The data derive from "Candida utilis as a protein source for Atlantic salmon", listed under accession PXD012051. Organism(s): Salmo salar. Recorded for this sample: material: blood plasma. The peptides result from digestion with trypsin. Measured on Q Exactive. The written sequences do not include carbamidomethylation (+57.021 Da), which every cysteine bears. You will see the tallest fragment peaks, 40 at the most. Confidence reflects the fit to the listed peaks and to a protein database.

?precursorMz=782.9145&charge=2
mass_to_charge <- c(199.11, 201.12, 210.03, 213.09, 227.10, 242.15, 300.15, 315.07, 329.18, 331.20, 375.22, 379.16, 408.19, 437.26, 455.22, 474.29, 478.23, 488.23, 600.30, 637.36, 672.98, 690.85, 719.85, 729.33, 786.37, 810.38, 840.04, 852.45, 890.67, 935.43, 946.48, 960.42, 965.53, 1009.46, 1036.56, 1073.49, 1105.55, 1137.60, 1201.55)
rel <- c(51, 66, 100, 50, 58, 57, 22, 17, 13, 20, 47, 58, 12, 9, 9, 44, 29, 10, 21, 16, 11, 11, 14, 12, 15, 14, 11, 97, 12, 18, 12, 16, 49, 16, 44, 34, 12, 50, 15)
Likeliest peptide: ADLQTAISQYVIDK - secure
Mods: none | Molecular formula: C69H113N17O24 | Calculated monoisotopic mass: 1563.8144 Da | Error: +0.0 ppm | Intensity explained: 42% | Backbone bonds with an ion: 8 of 13 | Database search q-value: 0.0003 | Taxon: Salmo salar
Peaks accounted for:
y3: 375.22
y4: 474.29
y5: 637.36
y7: 852.45
y8: 965.53
y9: 1036.56
y10: 1137.60
b3: 300.15
b6: 600.30
int. ISQ: 329.18
int. SQY: 379.16
int. SQYV: 478.23